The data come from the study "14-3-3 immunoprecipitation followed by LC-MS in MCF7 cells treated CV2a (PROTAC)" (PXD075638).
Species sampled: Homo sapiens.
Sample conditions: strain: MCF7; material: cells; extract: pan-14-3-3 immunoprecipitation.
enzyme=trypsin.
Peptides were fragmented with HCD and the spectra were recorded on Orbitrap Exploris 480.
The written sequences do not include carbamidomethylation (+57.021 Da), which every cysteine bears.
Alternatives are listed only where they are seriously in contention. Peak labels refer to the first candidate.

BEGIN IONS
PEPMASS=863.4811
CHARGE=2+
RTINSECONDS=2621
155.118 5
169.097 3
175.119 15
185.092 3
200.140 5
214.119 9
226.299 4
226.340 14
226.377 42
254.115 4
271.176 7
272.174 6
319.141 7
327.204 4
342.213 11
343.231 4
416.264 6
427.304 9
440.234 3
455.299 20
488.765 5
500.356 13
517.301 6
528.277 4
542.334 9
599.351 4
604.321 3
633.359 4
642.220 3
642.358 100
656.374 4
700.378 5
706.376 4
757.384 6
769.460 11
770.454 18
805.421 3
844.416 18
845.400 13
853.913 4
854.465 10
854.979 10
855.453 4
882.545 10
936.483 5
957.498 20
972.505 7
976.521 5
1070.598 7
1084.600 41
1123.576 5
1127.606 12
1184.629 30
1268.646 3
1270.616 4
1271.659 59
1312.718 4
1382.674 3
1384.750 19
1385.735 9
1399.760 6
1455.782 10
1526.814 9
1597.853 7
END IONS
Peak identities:
175.119,y(1)
416.264,y(3)
642.358,y(5)
757.384,y(6)
844.416,y(7)
957.498,y(8)
1127.606,y(10)
1184.629,y(11)
1271.659,y(12)
1384.750,y(13)
1455.782,y(14)
1526.814,y(15)
1597.853,y(16)
200.140,b(2)
271.176,b(3)
342.213,b(4)
455.299,b(5)
542.334,b(6)
599.351,b(7)
656.374,b(8)
769.460,b(9)
882.545,b(10)
1084.600,b(12)
528.277,y(4)-NH3
427.304,a(5)
854.465,precursor-H2O(2+)
214.119,internal AAA
327.204,internal AAAL
Putative peptide: KAAALSGGLLSDPELQR
Confidence: very high
PTMs: none | Intensity explained: 65% | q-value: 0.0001 | Protein: Non-receptor tyrosine-protein kinase TNK1 (TNK1, Q13470) | Position in protein: 577-593 | Species: Homo sapiens | Measured neutral mass: 1724.948 Da